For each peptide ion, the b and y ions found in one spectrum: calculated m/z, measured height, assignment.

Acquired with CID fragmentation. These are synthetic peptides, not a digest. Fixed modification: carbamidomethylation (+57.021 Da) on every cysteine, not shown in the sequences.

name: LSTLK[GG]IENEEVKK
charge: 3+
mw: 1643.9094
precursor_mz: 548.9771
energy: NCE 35
masses: [201.123, 374.276, 415.255, 438.227, 494.769, 503.319, 615.838, 632.361, 636.328, 657.393, 672.380, 722.904, 746.404, 749.909, 766.420, 770.477, 875.447, 899.520, 988.531]
heights: [7, 10, 1, 5, 8, 3, 16, 2, 1, 4, 24, 100, 6, 4, 67, 3, 3, 2, 2]
label: ["b2", "y3", "b4", "y7 2+", "y8 2+", "y4", "y9 2+", "y5", "b10 2+", "b5", "y10 2+", "y11 2+", "y6", "b12 2+", "y12 2+", "b6", "y7", "b7", "y8"]

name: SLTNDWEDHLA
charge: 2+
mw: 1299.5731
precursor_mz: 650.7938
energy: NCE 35
masses: [201.123, 203.139, 302.171, 340.198, 455.225, 500.212, 531.241, 549.728, 550.736, 584.267, 606.270, 607.278, 717.320, 770.347, 846.363, 885.374, 961.390, 999.417, 1098.449, 1100.464]
heights: [8, 1, 8, 7, 21, 6, 16, 7, 100, 39, 73, 22, 9, 31, 4, 18, 5, 20, 6, 58]
label: ["b2", "y2", "b3", "y3", "y4", "y8 2+", "b5", "b9 2+", "y9 2+", "y5", "b10 2+", "y10 2+", "b6", "y6", "b7", "y7", "b8", "y8", "b9", "y9"]

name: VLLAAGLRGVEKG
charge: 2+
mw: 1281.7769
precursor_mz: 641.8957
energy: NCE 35
masses: [204.134, 213.160, 326.244, 333.177, 379.730, 397.281, 397.766, 408.240, 426.277, 432.245, 443.759, 468.318, 475.811, 479.277, 489.267, 525.340, 535.819, 540.332, 592.362, 604.380, 758.452, 794.525, 815.473, 851.546, 886.510, 950.615, 957.548, 1070.632, 1079.657]
heights: [7, 20, 19, 8, 1, 15, 4, 2, 6, 2, 8, 10, 2, 24, 14, 9, 100, 8, 28, 25, 12, 26, 75, 6, 70, 50, 59, 40, 63]
label: ["y2", "b2", "b3", "y3", "y7 2+", "b4", "b8 2+", "y8 2+", "b9 2+", "y4", "y9 2+", "b5", "b10 2+", "y10 2+", "y5", "b6", "y11 2+", "b11 2+", "y12 2+", "b12 2+", "y7", "b8", "y8", "b9", "y9", "b10", "y10", "y11", "b11"]

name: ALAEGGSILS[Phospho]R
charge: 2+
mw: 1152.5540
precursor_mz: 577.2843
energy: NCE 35
masses: [175.119, 185.128, 256.166, 328.162, 342.117, 356.673, 385.208, 442.230, 449.705, 455.201, 485.224, 499.251, 541.766, 568.285, 586.283, 655.317, 699.367, 712.339, 769.360, 812.451, 898.403, 969.440, 979.450]
heights: [4, 18, 20, 1, 13, 2, 24, 11, 5, 18, 64, 12, 18, 100, 5, 12, 14, 23, 69, 9, 16, 34, 2]
label: ["y1", "b2", "b3", "y5 2+", "y2", "y6 2+", "b4", "b5", "y8 2+", "y3", "y9 2+", "b6", "y10 2+", "y4", "b7", "y5", "b8", "y6", "y7", "b9", "y8", "y9", "b10"]

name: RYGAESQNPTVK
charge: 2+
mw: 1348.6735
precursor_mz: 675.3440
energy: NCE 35
masses: [246.181, 320.172, 347.229, 377.193, 444.282, 448.230, 453.707, 487.251, 502.233, 552.757, 558.325, 577.273, 602.291, 664.305, 773.415, 792.363, 902.458, 906.406, 973.495, 1003.459, 1030.516, 1104.507, 1193.580, 1203.575]
heights: [8, 2, 2, 2, 27, 5, 10, 1, 3, 9, 6, 25, 5, 6, 14, 28, 2, 100, 1, 1, 3, 22, 7, 33]
label: ["y2", "b2", "y3", "b3", "y4", "b4", "b8 2+", "y9 2+", "b9 2+", "b10 2+", "y5", "b5", "b11 2+", "b6", "y7", "b7", "y8", "b8", "y9", "b9", "y10", "b10", "y11", "b11"]

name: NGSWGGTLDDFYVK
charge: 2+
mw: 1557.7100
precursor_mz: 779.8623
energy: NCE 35
masses: [259.104, 409.245, 450.229, 500.753, 502.204, 529.264, 556.313, 557.774, 559.226, 650.814, 660.274, 671.340, 694.330, 722.841, 786.367, 888.385, 899.451, 1000.499, 1003.412, 1057.520, 1114.542, 1150.480, 1300.621, 1313.543, 1412.612]
heights: [11, 11, 6, 6, 11, 6, 17, 11, 11, 78, 11, 17, 33, 50, 22, 17, 33, 22, 11, 50, 100, 6, 56, 11, 17]
label: ["b3", "y3", "y7 2+", "y8 2+", "b5", "y9 2+", "y4", "y10 2+", "b6", "y11 2+", "b7", "y5", "y12 2+", "y13 2+", "y6", "b9", "y7", "y8", "b10", "y9", "y10", "b11", "y11", "b12", "b13"]

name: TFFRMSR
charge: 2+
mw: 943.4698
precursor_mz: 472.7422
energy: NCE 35
masses: [175.119, 249.123, 262.151, 275.150, 342.170, 348.684, 385.686, 393.191, 396.192, 422.218, 549.293, 552.293, 683.333, 696.361, 770.365, 843.429]
heights: [72, 50, 25, 16, 9, 56, 19, 88, 16, 44, 9, 31, 16, 22, 100, 12]
label: ["y1", "b2", "y2", "y4 2+", "b5 2+", "y5 2+", "b6 2+", "y3", "b3", "y6 2+", "y4", "b4", "b5", "y5", "b6", "y6"]

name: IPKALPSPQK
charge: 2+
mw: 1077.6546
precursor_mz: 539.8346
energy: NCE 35
masses: [211.144, 339.239, 354.226, 372.224, 410.276, 434.766, 459.256, 466.782, 483.293, 523.360, 556.309, 620.413, 669.393, 707.445, 740.430, 868.525, 932.556, 965.578]
heights: [4, 6, 2, 6, 12, 58, 2, 1, 100, 22, 32, 1, 16, 5, 33, 16, 6, 4]
label: ["b2", "b3", "b7 2+", "y3", "b4", "y8 2+", "y4", "b9 2+", "y9 2+", "b5", "y5", "b6", "y6", "b7", "y7", "y8", "b9", "y9"]

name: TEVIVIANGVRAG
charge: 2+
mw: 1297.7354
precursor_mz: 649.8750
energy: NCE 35
masses: [231.098, 303.178, 330.166, 402.246, 428.754, 443.250, 459.267, 534.830, 542.318, 573.310, 576.840, 599.351, 612.359, 644.347, 655.403, 726.440, 757.432, 840.483, 856.500, 897.504, 969.584, 996.572, 1068.652, 1152.674]
heights: [3, 10, 4, 4, 2, 5, 6, 1, 9, 10, 100, 3, 15, 4, 2, 7, 11, 3, 7, 3, 4, 10, 2, 2]
label: ["b2", "y3", "b3", "y4", "y9 2+", "b4", "y5", "y11 2+", "b5", "y6", "b11 2+", "y12 2+", "b12 2+", "y7", "b6", "b7", "y8", "b8", "y9", "b9", "y10", "b10", "y11", "b11"]

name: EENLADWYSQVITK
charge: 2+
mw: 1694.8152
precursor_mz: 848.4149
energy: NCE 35
masses: [248.160, 361.245, 373.135, 460.313, 486.219, 557.257, 570.290, 588.372, 605.809, 662.351, 672.284, 675.404, 719.372, 783.894, 838.467, 858.363, 1021.426, 1024.546, 1108.458, 1139.573, 1210.610, 1236.517, 1323.694, 1335.585, 1437.737, 1448.669, 1549.717, 1566.780]
heights: [6, 15, 6, 16, 9, 14, 2, 13, 1, 4, 15, 65, 13, 5, 71, 6, 17, 53, 6, 100, 70, 11, 9, 15, 4, 20, 8, 4]
label: ["y2", "y3", "b3", "y4", "b4", "b5", "y9 2+", "y5", "y10 2+", "y11 2+", "b6", "y6", "y12 2+", "y13 2+", "y7", "b7", "b8", "y8", "b9", "y9", "y10", "b10", "y11", "b11", "y12", "b12", "b13", "y13"]

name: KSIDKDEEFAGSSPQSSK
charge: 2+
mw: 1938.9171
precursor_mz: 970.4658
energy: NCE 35
masses: [321.177, 329.218, 424.709, 444.245, 546.288, 546.764, 572.340, 633.320, 684.799, 687.367, 720.352, 746.352, 748.847, 777.374, 806.360, 810.381, 816.410, 848.411, 853.897, 862.902, 897.413, 906.418, 945.452, 995.479, 1092.521, 1124.522, 1163.558, 1220.579, 1253.564, 1307.611, 1368.591, 1394.643, 1491.696, 1496.686, 1611.713, 1619.755, 1724.797]
heights: [5, 1, 1, 24, 46, 3, 15, 27, 9, 8, 12, 3, 6, 51, 18, 4, 15, 38, 10, 23, 17, 100, 35, 51, 31, 23, 37, 15, 37, 22, 32, 37, 3, 51, 5, 9, 3]
label: ["y3", "b3", "y9 2+", "b4", "y5", "b9 2+", "b5", "y6", "y13 2+", "b6", "y7", "b14 2+", "y14 2+", "y8", "y15 2+", "b15 2+", "b7", "y9", "b16 2+", "y16 2+", "b17 2+", "y17 2+", "b8", "y10", "b9", "y11", "b10", "b11", "y12", "b12", "y13", "b13", "b14", "y14", "y15", "b15", "y16"]